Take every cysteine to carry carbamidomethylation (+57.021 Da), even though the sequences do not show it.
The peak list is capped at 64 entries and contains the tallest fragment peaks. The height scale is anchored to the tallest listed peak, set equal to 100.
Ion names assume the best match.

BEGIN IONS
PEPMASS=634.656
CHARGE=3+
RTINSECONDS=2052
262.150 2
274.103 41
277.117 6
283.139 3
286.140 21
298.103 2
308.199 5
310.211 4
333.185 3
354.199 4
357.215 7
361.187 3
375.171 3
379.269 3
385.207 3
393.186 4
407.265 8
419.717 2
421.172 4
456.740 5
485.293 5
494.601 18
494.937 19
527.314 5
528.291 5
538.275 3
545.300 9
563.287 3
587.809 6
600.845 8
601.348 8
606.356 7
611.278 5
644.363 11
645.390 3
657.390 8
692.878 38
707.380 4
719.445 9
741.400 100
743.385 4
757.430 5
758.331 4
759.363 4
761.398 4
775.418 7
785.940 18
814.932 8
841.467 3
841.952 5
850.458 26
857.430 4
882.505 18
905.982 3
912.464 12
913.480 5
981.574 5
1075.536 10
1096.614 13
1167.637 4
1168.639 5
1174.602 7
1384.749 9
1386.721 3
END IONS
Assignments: [(274.10, "b3"), (277.12, "internal-EF"), (308.20, "internal-PPL"), (310.21, "internal-PLV"), (361.19, "y3"), (421.17, "b4"), (456.74, "y8++"), (538.28, "y9++"), (545.30, "y5"), (587.81, "y10++"), (644.36, "y6"), (692.88, "y12++"), (741.40, "y13++"), (775.42, "y7"), (814.93, "y14++"), (912.46, "y8"), (1075.54, "y9"), (1174.60, "y10"), (1384.75, "y12")]
Ranking:
* SGEFPPLVYHMVAIGER	firm, 99%
Mods: none
Calculated mass: 1900.9506 Da
Cleavages seen: 10 of 16
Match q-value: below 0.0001
Precursor neutral mass: 1900.946 Da
Stretches of unproven order: S1-E3, P6-L7, A13-I14, G15-R17
Likely interfering peptide: VADVYLAQLFK (2+), giving b3 286.14, b4 385.21, y3 407.27, y6 719.45, y7 882.51, y8 981.57, y10 1167.64

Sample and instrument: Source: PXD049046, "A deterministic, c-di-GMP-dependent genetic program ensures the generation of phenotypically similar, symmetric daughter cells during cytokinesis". Organism: Myxococcus xanthus. Sample details: material: cells; treatment: biotin 100 µM and cephalexin 35 µg/ml; time: 4 h; medium: 1% CTT liquid medium; extract: streptavidin enrichment of biotinylated proteins, on-bead tryptic digest. Proteins were cut into peptides with trypsin. Fragment spectra were generated by HCD and measured on Orbitrap Exploris 480.